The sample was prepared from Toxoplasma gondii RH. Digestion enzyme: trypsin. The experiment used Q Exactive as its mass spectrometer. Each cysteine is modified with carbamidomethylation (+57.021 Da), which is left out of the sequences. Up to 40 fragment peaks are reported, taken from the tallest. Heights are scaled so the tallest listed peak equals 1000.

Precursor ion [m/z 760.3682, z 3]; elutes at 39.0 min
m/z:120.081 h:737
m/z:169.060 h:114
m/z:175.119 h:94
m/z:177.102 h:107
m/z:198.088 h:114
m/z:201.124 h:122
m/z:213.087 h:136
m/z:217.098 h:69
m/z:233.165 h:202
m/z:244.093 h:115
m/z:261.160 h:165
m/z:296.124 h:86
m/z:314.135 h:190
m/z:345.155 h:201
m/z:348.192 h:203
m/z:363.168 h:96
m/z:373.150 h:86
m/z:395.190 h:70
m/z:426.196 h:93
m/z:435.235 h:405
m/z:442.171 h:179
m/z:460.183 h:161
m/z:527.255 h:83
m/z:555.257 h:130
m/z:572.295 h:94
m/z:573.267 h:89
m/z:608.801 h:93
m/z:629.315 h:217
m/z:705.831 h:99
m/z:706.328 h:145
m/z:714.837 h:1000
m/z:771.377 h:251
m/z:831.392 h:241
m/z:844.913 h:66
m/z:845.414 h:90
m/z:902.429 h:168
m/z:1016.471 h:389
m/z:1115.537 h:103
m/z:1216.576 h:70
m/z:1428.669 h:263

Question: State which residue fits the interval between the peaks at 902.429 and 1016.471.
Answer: The peaks are 114.042 apart, matching asparagine (N) with residue mass 114.043.

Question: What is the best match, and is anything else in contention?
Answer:
1) EGGFSLFLPDTVNAAMGHPYR (confidence 99%)

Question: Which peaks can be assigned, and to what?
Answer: 120.081 [imm F], 169.060 [b2-H2O+], 175.119 [y1+], 201.124 [internal-SL], 213.087 [internal-PD], 233.165 [internal-LF-CO], 244.093 [b3+], 261.160 [internal-LF], 296.124 [internal-PDT-H2O], 314.135 [internal-PDT], 348.192 [internal-FSL], 373.150 [b4-H2O+], 435.235 [y3+], 460.183 [b5-H2O+], 572.295 [y4+], 573.267 [b6-H2O+], 608.801 [y11++], 629.315 [y5+], 705.831 [y13-H2O++], 706.328 [y13-NH3++], 714.837 [y13++], 771.377 [y14++], 831.392 [y7+], 844.913 [y15++], 845.414 [y15++ isotope], 902.429 [y8+], 1016.471 [y9+], 1115.537 [y10+], 1216.576 [y11+], 1428.669 [y13+]

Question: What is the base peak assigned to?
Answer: m/z 714.837 corresponds to y13++, i.e. the last 13 residues (PDTVNAAMGHPYR), charge 2+.

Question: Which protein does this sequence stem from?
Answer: Uncharacterized protein (BN1205_001260, B6KHP1), residues 373 to 393.